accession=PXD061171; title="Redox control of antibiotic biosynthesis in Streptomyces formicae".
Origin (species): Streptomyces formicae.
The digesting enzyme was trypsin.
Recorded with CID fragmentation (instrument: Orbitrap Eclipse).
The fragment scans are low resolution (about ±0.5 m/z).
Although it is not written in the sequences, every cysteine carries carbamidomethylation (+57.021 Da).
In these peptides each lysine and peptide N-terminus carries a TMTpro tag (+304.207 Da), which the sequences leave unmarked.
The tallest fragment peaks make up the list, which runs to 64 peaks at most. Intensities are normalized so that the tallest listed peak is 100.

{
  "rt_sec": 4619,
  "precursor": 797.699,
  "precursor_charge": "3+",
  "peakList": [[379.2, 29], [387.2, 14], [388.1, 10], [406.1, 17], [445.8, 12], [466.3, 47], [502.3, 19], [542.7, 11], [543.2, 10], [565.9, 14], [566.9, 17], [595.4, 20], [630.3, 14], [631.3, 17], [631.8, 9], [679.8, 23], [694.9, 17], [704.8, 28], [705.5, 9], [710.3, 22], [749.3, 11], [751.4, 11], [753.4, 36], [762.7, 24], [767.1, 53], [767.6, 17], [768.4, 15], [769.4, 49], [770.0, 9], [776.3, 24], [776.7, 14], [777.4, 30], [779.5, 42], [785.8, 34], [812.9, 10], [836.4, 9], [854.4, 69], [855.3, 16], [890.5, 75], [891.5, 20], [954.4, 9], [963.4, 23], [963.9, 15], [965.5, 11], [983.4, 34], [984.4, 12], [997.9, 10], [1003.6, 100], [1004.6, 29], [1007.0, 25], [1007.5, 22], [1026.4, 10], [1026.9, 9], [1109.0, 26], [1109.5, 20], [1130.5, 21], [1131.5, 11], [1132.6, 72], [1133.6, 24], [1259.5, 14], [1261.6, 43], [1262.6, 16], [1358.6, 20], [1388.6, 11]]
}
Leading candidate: LDDELLEEM(+15.99)ESGDESGFR
How sure: secure
Competing matches: none
Molecular formula: C93[13C]7H156N22[15N]2O41S; Calculated monoisotopic mass: 2390.0756 Da; Explained intensity: 65%; Bonds covered: 13 of 17; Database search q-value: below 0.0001; Organism: Streptomyces formicae; Order not shown by the fragments: L1-E4, G16-F17
Assignments:
379.2: y3
466.3: y4
565.9: y10²⁺
595.4: y5
630.3: y11²⁺ or b3-H2O
694.9: y12²⁺
704.8: b9²⁺
710.3: y6
749.3: y7-H2O
751.4: y13²⁺
769.4: b10²⁺
777.4: b4
812.9: b11²⁺
854.4: y8
855.3: y8+i
890.5: b5
891.5: b5+i
954.4: b14-H2O²⁺
963.4: b14²⁺
965.5: y9-H2O
983.4: y9
984.4: y9+i
997.9: b15-H2O²⁺
1003.6: b6
1004.6: b6+i
1007.0: b15²⁺
1026.4: b16-H2O²⁺
1109.0: b17²⁺
1130.5: y10
1131.5: y10+i
1132.6: b7
1133.6: b7+i
1259.5: y11
1261.6: b8
1262.6: b8+i
1388.6: y12